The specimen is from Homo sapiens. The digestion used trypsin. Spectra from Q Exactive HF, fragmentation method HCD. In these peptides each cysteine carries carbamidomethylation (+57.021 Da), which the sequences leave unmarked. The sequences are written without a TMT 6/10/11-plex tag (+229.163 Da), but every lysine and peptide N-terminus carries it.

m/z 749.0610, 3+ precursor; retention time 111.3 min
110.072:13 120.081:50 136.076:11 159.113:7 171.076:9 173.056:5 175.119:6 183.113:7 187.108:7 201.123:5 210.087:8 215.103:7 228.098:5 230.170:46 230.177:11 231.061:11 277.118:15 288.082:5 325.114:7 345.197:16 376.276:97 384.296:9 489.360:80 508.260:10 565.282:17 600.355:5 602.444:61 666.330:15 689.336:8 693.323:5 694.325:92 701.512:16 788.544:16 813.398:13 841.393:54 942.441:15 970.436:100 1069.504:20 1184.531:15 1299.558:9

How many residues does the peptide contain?
16 residues long.

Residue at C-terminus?
K, lysine.

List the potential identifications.
DYGEFEVDDGTSVLLK
Confidence: very high
Close rivals: none in contention

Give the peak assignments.
y1 (376.276); y2 (489.360); y3 (602.444); y4 (701.512); y5 (788.544); b1 (345.197); b2 (508.260); b3 (565.282); b4 (694.325); b5 (841.393); b6 (970.436); b7 (1069.504); b8 (1184.531); b9 (1299.558); a4 (666.330); a5 (813.398); a6 (942.441); int. SV-28 (159.113); int. DG (173.056); int. SV (187.108); int. VD (215.103); int. DD (231.061); int. EF (277.118); int. DDG (288.082); immonium F (120.081); immonium Y (136.076); cleaved tag (230.170)